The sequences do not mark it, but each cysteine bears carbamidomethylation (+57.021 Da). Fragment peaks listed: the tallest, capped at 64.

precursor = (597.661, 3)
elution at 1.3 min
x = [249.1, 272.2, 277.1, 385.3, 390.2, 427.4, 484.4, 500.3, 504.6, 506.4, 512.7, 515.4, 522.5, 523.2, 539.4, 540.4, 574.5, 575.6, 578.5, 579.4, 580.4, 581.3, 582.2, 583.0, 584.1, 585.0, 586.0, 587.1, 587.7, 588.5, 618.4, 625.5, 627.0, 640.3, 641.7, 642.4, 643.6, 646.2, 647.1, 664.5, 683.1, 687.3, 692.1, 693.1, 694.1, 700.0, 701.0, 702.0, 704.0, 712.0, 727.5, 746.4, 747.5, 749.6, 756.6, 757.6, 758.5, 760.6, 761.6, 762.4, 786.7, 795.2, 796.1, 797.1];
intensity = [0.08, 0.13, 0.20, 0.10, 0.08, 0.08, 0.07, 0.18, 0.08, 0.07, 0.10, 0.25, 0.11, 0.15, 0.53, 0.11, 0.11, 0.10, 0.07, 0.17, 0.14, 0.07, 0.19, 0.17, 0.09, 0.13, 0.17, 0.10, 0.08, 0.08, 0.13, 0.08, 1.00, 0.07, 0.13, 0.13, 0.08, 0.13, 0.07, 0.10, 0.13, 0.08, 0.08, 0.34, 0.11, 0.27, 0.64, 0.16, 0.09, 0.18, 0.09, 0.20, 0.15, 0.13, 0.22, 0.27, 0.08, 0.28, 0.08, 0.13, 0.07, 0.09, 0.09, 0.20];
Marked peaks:
y(2): 272.2
y(3): 385.3
y(4): 500.3
b(6): 539.4
b(6) isotope: 540.4
y(10)²⁺: 578.5
y(11)²⁺: 627.0
b(14)²⁺: 704.0
y(13)²⁺: 712.0
y(6): 727.5
b(15)²⁺: 760.6
y(15)²⁺: 797.1
Putative peptide: VVAVGLPPEAMNLDIPR
Match confidence: 99%
Next best: none close
Modified residues: none
Chemical formula: C80H135N21O23S
Calculated monoisotopic mass: 1789.9760 Da
Intensity explained: 29%
Backbone bonds with an ion: 8 of 16
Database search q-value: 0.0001
Observed mass: 1789.961 Da
Residues whose order the peaks leave open: A3-V4, G5-L6, P8-M11, N12-L13, P16-R17

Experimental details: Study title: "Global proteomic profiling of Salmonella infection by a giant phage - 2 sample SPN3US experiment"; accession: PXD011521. Digest: trypsin. Data were collected on LTQ Orbitrap Velos. Expect fragment mass errors of up to 0.5 m/z.